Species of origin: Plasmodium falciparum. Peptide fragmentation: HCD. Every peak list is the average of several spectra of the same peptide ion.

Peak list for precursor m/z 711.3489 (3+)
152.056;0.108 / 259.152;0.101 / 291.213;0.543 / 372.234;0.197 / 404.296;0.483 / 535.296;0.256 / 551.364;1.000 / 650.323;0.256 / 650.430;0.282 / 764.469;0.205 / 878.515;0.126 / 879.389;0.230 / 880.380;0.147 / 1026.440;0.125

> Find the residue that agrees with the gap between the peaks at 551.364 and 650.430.
They sit 99.066 apart, and that matches valine (V) (residue mass 99.068).

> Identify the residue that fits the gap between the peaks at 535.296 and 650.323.
The match is aspartate (D): gap 115.027, residue mass 115.027.

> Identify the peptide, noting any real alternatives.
{"(itraq4)-NIYDNDM(ox)NNNNVFLK(itraq4)": 0.99}

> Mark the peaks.
y3	551.364
y1	291.213
y2	404.296
y4	650.430
b4	650.323
b3	535.296
b6	879.389
y5	764.469
b2	372.234
b6 isotope	880.380
y6	878.515
b1	259.152

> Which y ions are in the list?
y1, y2, y3, y4, y5 and y6.

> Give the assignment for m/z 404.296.
The signal at m/z 404.296 corresponds to y2, namely the last 2 residues (LK), charge 1+.

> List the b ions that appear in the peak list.
b1, b2, b3, b4 and b6.